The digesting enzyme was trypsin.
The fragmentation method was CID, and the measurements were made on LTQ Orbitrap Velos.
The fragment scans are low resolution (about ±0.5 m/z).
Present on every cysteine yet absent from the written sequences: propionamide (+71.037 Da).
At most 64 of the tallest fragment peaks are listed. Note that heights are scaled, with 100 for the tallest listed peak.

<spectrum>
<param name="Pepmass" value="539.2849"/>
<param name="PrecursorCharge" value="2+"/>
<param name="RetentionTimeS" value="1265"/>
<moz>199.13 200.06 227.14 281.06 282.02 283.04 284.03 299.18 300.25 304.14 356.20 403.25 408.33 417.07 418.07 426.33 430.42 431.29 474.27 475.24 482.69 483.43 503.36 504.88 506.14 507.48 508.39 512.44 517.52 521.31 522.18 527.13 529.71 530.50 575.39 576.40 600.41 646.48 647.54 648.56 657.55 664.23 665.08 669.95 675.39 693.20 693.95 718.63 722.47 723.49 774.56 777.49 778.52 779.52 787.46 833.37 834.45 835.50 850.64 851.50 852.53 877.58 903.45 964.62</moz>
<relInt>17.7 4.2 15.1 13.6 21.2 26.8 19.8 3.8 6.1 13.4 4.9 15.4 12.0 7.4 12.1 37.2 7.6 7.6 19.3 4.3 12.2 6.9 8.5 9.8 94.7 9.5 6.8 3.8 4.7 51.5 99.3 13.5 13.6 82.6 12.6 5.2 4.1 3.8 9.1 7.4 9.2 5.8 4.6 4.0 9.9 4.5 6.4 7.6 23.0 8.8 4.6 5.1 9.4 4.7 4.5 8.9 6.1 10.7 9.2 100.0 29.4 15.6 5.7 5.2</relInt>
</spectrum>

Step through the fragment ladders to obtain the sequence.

Taking the precursor at m/z 539.2849 with its charge of 2+, we get a neutral mass of 1076.555 Da.

y fragments, read from the C-terminus, starting with one water and one proton (19.018):
y2 304.14: +285.12 = a gap, perhaps E + R, or V + W
y3 403.25: +99.11 = V
y4 474.27: +71.02 = A
y5 575.39: +101.12 = T
y6 722.47: +147.08 = a mass that would fit F, or M(+15.99)
y7 851.50: +129.03 = E
y8 964.62: +113.12 = L/I
Taking the last y ion from MH+ leaves 112.94 = L/I

b series, N-terminal residue first, counted from a proton (1.007):
b2 227.14: +226.13 = a gap, perhaps E + P, or L/I + L/I
b3 356.20: +129.06 = E
b4 503.36: +147.16 = a mass that would fit F, or M(+15.99)
b6 675.39: +172.03 = a gap, perhaps A + T, or D + G
b7 774.56: +99.17 = V
b8 903.45: +128.89 = E
End of the b ladder to MH+ - H2O: 156.10 = R

These singly charged ions give only part of the sequence: LLE{147.16}TAVER. Any L could be I.

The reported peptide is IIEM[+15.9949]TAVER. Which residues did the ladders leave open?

M[+15.9949] weighs 147.035, for the gap of 147.16.
Whole peptide: calculated 1076.554 Da, measured 1076.555.

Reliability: confident
Peak identities: a2 (199.13); b2 (227.14); y2 (304.14); b3 (356.20); y3 (403.25); y7++ (426.33); y4 (474.27); y8++ (482.69); b4 (503.36); precursor-H2O++ (530.50); y5 (575.39); b6 (675.39); y6 (722.47); y6 iso1 (723.49); b7 (774.56); y7-H2O (833.37); y7 (851.50); y7 iso1 (852.53); b8 (903.45); y8 (964.62)